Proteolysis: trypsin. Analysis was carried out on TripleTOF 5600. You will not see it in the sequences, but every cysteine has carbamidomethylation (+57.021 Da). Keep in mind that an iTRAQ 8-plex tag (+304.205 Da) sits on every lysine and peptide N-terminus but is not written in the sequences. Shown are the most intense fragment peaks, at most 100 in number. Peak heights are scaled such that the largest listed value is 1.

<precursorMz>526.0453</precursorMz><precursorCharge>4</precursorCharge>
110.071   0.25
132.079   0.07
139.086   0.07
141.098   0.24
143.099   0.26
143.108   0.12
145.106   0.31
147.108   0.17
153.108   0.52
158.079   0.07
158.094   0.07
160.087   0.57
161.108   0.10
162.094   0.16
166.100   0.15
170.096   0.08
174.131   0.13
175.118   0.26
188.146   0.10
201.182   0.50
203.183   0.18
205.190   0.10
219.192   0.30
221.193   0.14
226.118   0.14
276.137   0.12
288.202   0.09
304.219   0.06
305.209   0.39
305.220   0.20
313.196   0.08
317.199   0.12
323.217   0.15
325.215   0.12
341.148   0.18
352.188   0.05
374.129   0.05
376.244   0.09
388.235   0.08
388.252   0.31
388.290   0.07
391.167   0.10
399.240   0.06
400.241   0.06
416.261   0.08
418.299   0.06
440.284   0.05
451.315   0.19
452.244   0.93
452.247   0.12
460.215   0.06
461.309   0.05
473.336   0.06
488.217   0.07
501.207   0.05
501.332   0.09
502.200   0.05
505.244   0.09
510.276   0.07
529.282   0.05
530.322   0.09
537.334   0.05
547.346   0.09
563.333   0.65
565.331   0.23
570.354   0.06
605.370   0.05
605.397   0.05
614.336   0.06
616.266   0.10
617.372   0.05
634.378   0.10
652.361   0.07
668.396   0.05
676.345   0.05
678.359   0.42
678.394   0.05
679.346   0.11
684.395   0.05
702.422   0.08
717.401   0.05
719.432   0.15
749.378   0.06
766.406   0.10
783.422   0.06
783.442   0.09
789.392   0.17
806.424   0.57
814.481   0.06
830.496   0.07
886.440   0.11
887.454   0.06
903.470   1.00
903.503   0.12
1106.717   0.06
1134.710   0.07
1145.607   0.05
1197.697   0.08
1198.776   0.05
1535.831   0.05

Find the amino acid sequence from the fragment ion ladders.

Neutral mass 2100.152 Da (precursor m/z 526.0453, 4+).

Reading from the C-terminal end, the y series starts at water plus a proton (19.018):
y1 175.118: +156.100 = R
y2 288.202: +113.084 = L/I
y3 416.261: +128.059 = Q
y4 563.333: +147.072 = F
y5 678.359: +115.026 = D
y6 806.424: +128.065 = Q
y7 903.470: +97.046 = P
Gap between the last y ion and the whole peptide (MH+): 1197.69 = an unassigned stretch

The b series is read from the N-terminus and starts from a proton (1.007):
b1 452.247: +451.240 = M(+15.99) with the terminal +304.21
b2 565.331: +113.084 = L/I
b3 652.361: +87.030 = S
b4 766.406: +114.045 = N

From b 766.406, y 903.470 and the neutral mass: 432.29 = K(+304.21)

Match = M[+15.9949]LSNKPQDFQIR, mass (calc.) = 2100.161 Da. Note that the steps do not separate L from I.

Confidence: 99%
Interpreted peaks:
  158.09 y1-17
  175.12 y1
  288.20 y2
  341.15 int. PQD
  399.24 y3-17
  416.26 y3
  452.24 y7(2+)
  452.25 b1
  488.22 int. PQDF
  501.33 b2-64
  537.33 a2
  563.33 y4
  565.33 b2
  634.38 int. SNK
  652.36 b3
  668.40 y8(2+)
  678.36 y5
  749.38 b4-17
  766.41 b4
  789.39 y6-17
  806.42 y6
  886.44 y7-17
  903.47 y7
  1134.71 b5-64